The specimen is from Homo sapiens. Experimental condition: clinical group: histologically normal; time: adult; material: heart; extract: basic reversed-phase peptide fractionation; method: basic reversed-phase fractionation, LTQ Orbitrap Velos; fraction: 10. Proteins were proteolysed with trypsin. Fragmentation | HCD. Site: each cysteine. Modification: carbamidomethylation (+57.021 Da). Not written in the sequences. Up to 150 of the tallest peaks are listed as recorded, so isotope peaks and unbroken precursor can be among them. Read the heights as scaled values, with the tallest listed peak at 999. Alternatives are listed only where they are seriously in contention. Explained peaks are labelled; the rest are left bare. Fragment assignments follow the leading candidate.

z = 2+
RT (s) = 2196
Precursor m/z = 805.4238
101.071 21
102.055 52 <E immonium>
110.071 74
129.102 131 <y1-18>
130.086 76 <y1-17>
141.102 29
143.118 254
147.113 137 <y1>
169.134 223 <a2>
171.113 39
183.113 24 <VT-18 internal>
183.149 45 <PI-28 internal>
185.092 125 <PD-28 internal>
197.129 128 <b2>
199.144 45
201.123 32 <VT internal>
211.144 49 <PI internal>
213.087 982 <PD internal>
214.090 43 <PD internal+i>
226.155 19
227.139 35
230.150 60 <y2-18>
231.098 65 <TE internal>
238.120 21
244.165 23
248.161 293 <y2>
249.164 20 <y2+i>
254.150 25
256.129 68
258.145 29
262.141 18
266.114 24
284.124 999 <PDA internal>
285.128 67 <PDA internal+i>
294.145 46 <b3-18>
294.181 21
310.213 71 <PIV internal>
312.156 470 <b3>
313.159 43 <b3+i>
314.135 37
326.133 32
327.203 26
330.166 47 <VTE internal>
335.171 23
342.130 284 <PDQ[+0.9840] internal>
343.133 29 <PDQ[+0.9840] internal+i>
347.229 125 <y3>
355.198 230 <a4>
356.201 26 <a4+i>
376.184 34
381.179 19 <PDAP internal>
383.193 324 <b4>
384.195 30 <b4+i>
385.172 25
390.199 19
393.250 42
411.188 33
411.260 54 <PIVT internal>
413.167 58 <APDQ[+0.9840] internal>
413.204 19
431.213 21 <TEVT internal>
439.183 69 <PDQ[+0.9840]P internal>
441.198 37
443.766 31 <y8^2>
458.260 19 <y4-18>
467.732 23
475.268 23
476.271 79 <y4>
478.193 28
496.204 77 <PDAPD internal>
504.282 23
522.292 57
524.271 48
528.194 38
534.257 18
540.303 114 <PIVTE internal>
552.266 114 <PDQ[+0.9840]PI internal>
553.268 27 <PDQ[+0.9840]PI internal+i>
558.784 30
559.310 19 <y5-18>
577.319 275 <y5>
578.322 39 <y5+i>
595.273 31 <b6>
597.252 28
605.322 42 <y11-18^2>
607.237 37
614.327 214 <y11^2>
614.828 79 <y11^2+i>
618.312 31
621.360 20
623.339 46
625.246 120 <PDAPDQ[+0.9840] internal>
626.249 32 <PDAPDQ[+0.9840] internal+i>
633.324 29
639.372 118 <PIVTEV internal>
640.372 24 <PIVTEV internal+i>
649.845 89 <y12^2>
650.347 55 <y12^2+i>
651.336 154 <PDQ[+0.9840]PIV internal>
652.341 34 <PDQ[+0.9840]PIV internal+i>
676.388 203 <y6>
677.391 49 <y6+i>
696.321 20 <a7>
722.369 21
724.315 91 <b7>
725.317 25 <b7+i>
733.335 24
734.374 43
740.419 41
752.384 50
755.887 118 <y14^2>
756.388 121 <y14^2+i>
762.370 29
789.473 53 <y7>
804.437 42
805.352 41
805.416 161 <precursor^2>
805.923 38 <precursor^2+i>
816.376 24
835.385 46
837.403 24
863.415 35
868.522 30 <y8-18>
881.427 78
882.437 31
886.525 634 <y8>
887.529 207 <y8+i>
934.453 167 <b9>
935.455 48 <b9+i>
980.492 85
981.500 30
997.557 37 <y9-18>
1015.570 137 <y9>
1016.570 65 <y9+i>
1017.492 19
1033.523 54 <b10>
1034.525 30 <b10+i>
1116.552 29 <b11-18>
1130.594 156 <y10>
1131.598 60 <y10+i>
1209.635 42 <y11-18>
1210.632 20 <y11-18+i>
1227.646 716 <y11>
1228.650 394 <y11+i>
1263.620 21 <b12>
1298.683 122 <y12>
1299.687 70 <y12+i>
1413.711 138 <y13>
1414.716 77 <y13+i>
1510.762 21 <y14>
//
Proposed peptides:
  VPDAPDQ[+0.9840]PIVTEVTK: 0.99
Mass error: +5.2 ppm | Share of listed intensity explained: 84% | Bond coverage: 14 of 14